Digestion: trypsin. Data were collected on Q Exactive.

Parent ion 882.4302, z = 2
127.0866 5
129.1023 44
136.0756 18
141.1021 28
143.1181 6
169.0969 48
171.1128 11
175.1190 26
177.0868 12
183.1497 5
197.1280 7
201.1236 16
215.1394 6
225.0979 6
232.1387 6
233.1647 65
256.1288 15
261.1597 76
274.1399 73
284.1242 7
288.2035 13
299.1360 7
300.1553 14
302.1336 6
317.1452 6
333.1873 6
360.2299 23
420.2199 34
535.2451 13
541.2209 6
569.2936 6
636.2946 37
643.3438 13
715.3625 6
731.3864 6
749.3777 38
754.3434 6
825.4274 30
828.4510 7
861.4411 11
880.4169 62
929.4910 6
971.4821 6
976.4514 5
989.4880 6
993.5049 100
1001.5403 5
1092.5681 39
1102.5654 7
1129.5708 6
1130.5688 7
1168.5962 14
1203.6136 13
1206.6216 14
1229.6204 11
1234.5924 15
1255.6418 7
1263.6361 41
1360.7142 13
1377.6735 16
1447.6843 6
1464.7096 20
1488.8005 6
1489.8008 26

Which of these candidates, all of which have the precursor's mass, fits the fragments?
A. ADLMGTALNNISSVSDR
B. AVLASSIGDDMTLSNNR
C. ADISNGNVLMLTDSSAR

ADISNGNVLMLTDSSAR (C).

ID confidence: confident, 99%
Ion assignments:
ion	m/z
y(1)	175.1190
y(3)	333.1873
y(4)	420.2199
y(5)	535.2451
y(6)	636.2946
y(7)	749.3777
y(8)	880.4169
y(9)	993.5049
y(10)	1092.5681
y(11)	1206.6216
y(12)	1263.6361
y(13)	1377.6735
y(14)	1464.7096
b(3)	300.1553
b(12)	1229.6204
y(14)-NH3	1447.6843
b(6)-NH3	541.2209
b(8)-NH3	754.3434
internal LT-H2O	197.1280
internal IS	201.1236
internal LT	215.1394